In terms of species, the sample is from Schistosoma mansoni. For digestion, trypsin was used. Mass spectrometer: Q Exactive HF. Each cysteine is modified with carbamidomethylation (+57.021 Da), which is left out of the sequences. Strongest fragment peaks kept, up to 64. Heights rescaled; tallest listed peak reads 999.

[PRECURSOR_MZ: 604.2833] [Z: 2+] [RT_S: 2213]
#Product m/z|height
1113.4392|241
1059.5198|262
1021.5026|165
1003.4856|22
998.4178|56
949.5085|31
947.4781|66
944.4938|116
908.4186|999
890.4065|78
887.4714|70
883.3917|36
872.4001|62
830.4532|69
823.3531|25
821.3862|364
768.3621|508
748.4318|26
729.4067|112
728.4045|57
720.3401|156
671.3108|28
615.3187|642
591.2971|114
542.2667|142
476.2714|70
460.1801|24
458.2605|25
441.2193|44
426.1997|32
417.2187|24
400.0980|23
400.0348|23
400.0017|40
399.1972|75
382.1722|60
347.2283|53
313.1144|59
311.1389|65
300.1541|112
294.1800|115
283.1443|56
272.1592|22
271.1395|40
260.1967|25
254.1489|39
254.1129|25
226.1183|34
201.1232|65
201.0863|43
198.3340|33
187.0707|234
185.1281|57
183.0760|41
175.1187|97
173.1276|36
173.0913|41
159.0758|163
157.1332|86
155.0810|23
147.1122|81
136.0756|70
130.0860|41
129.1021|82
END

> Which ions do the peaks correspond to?
m/z 147.1122: y1
m/z 260.1967: y2
m/z 347.2283: y3
m/z 476.2714: y4
m/z 591.2971: y5
m/z 720.3401: y6
m/z 821.3862: y7
m/z 908.4186: y8
m/z 1021.5026: y9
m/z 187.0707: b2
m/z 300.1541: b3
m/z 129.1021: y1-H2O
m/z 130.0860: y1-NH3
m/z 458.2605: y4-H2O
m/z 890.4065: y8-H2O
m/z 1003.4856: y9-H2O
m/z 159.0758: a2
m/z 272.1592: a3
m/z 157.1332: internal AL-CO
m/z 173.1276: internal LS-CO
m/z 185.1281: internal AL
m/z 201.1232: internal LS

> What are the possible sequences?
DALSTEDESLK, probability 90%

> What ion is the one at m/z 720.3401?
m/z 720.3401 is due to y6, that is, the last 6 residues (EDESLK), charge 1+.

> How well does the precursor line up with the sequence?
A theoretical m/z of 604.2881 puts the error at -7.9 ppm.

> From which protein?
Uncharacterized protein (A0A5K4EAW1), residues 656 to 666; the same sequence is also encoded elsewhere (other genes: 1).